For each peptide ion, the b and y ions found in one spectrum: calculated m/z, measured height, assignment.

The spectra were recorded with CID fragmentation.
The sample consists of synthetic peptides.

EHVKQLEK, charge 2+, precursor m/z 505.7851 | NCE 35
147.113 = 3.5 (y1) | 259.153 = 1.8 (y4++) | 267.109 = 42.1 (b2) | 276.155 = 21.1 (y2) | 311.669 = 7.0 (b5++) | 366.177 = 43.8 (b3) | 368.211 = 1.8 (b6++) | 372.734 = 8.8 (y6++) | 389.239 = 7.0 (y3) | 432.732 = 3.5 (b7++)
441.264 = 86.0 (y7++) | 494.272 = 100.0 (b4) | 517.298 = 33.3 (y4) | 645.393 = 80.7 (y5) | 735.415 = 10.5 (b6) | 744.461 = 80.7 (y6) | 864.457 = 38.6 (b7)

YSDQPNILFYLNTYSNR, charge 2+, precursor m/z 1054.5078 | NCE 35
366.130 = 2.0 (b3) | 376.194 = 8.0 (y3) | 494.188 = 13.0 (b4) | 539.257 = 14.0 (y4) | 640.305 = 18.0 (y5) | 705.284 = 3.0 (b6) | 754.348 = 59.0 (y6) | 807.917 = 20.0 (y13++) | 818.368 = 27.0 (b7) | 867.432 = 50.0 (y7)
871.947 = 11.0 (y14++) | 929.460 = 5.0 (y15++) | 931.452 = 29.0 (b8) | 972.976 = 3.0 (y16++) | 1030.495 = 87.0 (y8) | 1078.520 = 21.0 (b9) | 1177.564 = 93.0 (y9) | 1241.584 = 17.0 (b10) | 1290.648 = 100.0 (y10) | 1354.668 = 19.0 (b11)
1403.732 = 11.0 (y11) | 1468.711 = 8.0 (b12) | 1517.775 = 5.0 (y12) | 1569.758 = 6.0 (b13) | 1614.828 = 75.0 (y13) | 1732.822 = 5.0 (b14) | 1819.854 = 1.0 (b15) | 1933.897 = 1.0 (b16)

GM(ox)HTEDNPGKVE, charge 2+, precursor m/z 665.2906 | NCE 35
247.129 = 7.0 (y2) | 342.123 = 4.0 (b3) | 375.224 = 5.0 (y3) | 443.171 = 10.0 (b4) | 444.209 = 2.0 (y8++) | 478.182 = 2.0 (b9++) | 529.298 = 26.0 (y5) | 542.230 = 62.0 (b10++) | 563.262 = 48.0 (y10++) | 572.213 = 16.0 (b5)
591.764 = 100.0 (b11++) | 636.780 = 5.0 (y11++) | 643.341 = 72.0 (y6) | 687.240 = 38.0 (b6) | 758.368 = 2.0 (y7) | 801.283 = 46.0 (b7) | 887.411 = 8.0 (y8) | 898.336 = 2.0 (b8) | 955.357 = 32.0 (b9) | 988.458 = 10.0 (y9)
1083.452 = 15.0 (b10) | 1125.517 = 7.0 (y10)

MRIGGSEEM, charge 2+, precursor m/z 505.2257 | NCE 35
150.058 = 15.0 (y1) | 229.631 = 2.0 (b4++) | 279.101 = 11.0 (y2) | 288.149 = 24.0 (b2) | 366.179 = 8.0 (b7++) | 401.233 = 12.0 (b3) | 408.144 = 9.0 (y3) | 430.700 = 58.0 (b8++) | 458.254 = 24.0 (b4) | 495.176 = 2.0 (y4)
515.276 = 8.0 (b5) | 552.197 = 4.0 (y5) | 602.308 = 13.0 (b6) | 609.218 = 7.0 (y6) | 722.303 = 25.0 (y7) | 731.350 = 61.0 (b7) | 860.393 = 100.0 (b8) | 878.404 = 5.0 (y8)

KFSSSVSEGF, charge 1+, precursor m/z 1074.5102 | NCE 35
363.203 = 2.0 (b3) | 439.182 = 5.0 (y4) | 450.235 = 4.0 (b4) | 537.267 = 9.0 (b5) | 538.251 = 3.0 (y5) | 625.283 = 3.0 (y6) | 636.335 = 63.0 (b6) | 712.315 = 4.0 (y7) | 723.367 = 19.0 (b7) | 799.347 = 11.0 (y8)
852.410 = 100.0 (b8) | 909.431 = 45.0 (b9) | 946.415 = 10.0 (y9)

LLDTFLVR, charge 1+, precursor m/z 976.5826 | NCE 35
443.250 = 1.0 (b4) | 534.340 = 3.0 (y4) | 590.318 = 5.0 (b5) | 635.388 = 100.0 (y5) | 703.403 = 4.0 (b6) | 750.414 = 10.0 (y6) | 802.471 = 3.0 (b7) | 863.499 = 1.0 (y7)

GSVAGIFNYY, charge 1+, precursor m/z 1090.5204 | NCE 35
345.145 = 5.0 (y2) | 459.187 = 2.5 (y3) | 485.272 = 7.5 (b6) | 606.256 = 18.8 (y4) | 632.340 = 12.5 (b7) | 719.340 = 5.0 (y5) | 746.383 = 13.7 (b8) | 776.361 = 11.2 (y6) | 847.398 = 31.2 (y7) | 909.446 = 100.0 (b9)
946.467 = 6.2 (y8)

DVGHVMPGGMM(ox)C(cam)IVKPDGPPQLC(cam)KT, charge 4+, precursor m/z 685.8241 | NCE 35
215.103 = 1.0 (b2) | 248.160 = 2.0 (y2) | 320.150 = 1.0 (b6++) | 397.187 = 1.0 (b8++) | 408.191 = 5.0 (y3) | 409.183 = 3.0 (b4) | 414.217 = 2.0 (y11+++) | 422.223 = 5.0 (y7++) | 425.697 = 5.0 (b9++) | 447.239 = 1.0 (y12+++)
450.734 = 3.0 (y8++) | 484.934 = 2.0 (y13+++) | 491.218 = 19.0 (b10++) | 508.251 = 9.0 (b5) | 521.275 = 5.0 (y4) | 538.278 = 8.0 (y14+++) | 543.585 = 2.0 (b15+++) | 556.774 = 11.0 (y10++) | 564.735 = 33.0 (b11++) | 575.936 = 3.0 (b16+++)
587.289 = 64.0 (y15+++) | 614.279 = 4.0 (b17+++) | 620.821 = 15.0 (y11++) | 630.970 = 13.0 (y16+++) | 633.286 = 12.0 (b18+++) | 639.292 = 48.0 (b6) | 644.751 = 22.0 (b12++) | 649.334 = 17.0 (y5) | 649.977 = 18.0 (y17+++) | 665.637 = 27.0 (b19+++)
668.984 = 6.0 (y18+++) | 670.356 = 66.0 (y12++) | 697.988 = 3.0 (b20+++) | 701.293 = 98.0 (b13++) | 726.898 = 21.0 (y13++) | 736.345 = 3.0 (b7) | 740.674 = 14.0 (b21+++) | 745.015 = 9.0 (y20+++) | 746.387 = 27.0 (y6) | 750.827 = 29.0 (b14++)
778.038 = 16.0 (y21+++) | 793.366 = 15.0 (b8) | 806.913 = 100.0 (y14++) | 814.874 = 7.0 (b15++) | 823.724 = 5.0 (y22+++) | 831.712 = 11.0 (b23+++) | 842.731 = 32.0 (y23+++) | 843.439 = 17.0 (y7) | 850.388 = 18.0 (b9) | 863.401 = 14.0 (b16++)
874.410 = 42.0 (b24+++) | 875.754 = 4.0 (y24+++) | 880.431 = 43.0 (y15++) | 900.461 = 6.0 (y8) | 920.914 = 12.0 (b17++) | 945.951 = 2.0 (y16++) | 949.425 = 24.0 (b18++) | 974.462 = 2.0 (y17++) | 981.428 = 25.0 (b10) | 997.951 = 2.0 (b19++)
1002.972 = 5.0 (y18++) | 1015.488 = 2.0 (y9) | 1051.499 = 4.0 (y19++) | 1110.507 = 5.0 (b21++) | 1112.541 = 4.0 (y10) | 1128.464 = 4.0 (b11) | 1167.049 = 3.0 (b22++) | 1247.064 = 1.0 (b23++) | 1500.647 = 2.0 (b14)